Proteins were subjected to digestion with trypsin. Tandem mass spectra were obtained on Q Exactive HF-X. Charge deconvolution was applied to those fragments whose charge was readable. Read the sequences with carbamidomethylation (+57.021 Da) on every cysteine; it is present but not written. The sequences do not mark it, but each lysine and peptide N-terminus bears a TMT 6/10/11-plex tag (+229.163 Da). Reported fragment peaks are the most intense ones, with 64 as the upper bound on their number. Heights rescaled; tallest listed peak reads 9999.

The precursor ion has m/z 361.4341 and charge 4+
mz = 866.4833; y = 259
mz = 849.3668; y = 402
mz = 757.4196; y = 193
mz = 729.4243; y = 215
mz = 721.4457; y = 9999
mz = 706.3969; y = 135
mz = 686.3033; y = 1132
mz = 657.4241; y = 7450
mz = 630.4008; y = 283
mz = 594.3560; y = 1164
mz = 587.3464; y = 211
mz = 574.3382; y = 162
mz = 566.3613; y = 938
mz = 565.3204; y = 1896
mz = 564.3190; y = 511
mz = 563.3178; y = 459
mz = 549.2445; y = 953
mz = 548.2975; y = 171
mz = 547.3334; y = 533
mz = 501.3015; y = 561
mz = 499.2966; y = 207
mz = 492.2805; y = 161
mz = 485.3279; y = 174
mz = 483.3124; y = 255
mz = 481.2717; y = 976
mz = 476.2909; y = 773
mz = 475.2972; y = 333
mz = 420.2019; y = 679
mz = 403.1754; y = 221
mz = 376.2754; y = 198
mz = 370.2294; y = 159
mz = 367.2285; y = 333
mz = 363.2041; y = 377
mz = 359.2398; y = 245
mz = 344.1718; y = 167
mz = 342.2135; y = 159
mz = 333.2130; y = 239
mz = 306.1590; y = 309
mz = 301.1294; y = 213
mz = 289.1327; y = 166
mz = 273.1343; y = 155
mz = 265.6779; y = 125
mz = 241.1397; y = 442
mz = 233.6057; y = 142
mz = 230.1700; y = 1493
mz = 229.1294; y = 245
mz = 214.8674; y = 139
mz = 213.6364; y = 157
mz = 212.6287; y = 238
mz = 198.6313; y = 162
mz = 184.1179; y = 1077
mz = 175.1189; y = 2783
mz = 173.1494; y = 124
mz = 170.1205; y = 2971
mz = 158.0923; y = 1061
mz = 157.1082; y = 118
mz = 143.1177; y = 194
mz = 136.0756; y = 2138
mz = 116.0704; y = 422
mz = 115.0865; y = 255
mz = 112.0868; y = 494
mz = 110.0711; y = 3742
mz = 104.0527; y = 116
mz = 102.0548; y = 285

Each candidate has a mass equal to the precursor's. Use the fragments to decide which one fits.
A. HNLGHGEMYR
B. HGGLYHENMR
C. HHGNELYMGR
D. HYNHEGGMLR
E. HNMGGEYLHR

Choice B (HGGLYHENMR). In terms of matched b and y ions, the counts are 7 for A, 13 for B, 3 for C, 3 for D and 5 for E.

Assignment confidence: confident
Identified fragments:
102.05 → immonium E
104.05 → immonium M
110.07 → immonium H
112.09 → immonium R-NH3
136.08 → immonium Y
157.11 → y1-H2O
158.09 → y1-NH3
175.12 → y1
184.12 → b1²⁺
212.63 → b2²⁺
230.17 → whole tag
241.14 → b3²⁺
289.13 → y2-NH3
306.16 → y2
367.23 → b1
403.18 → y3-NH3
420.20 → y3
481.27 → b3
549.24 → y4
566.36 → a4
594.36 → b4
686.30 → y5
729.42 → a5
757.42 → b5
849.37 → y6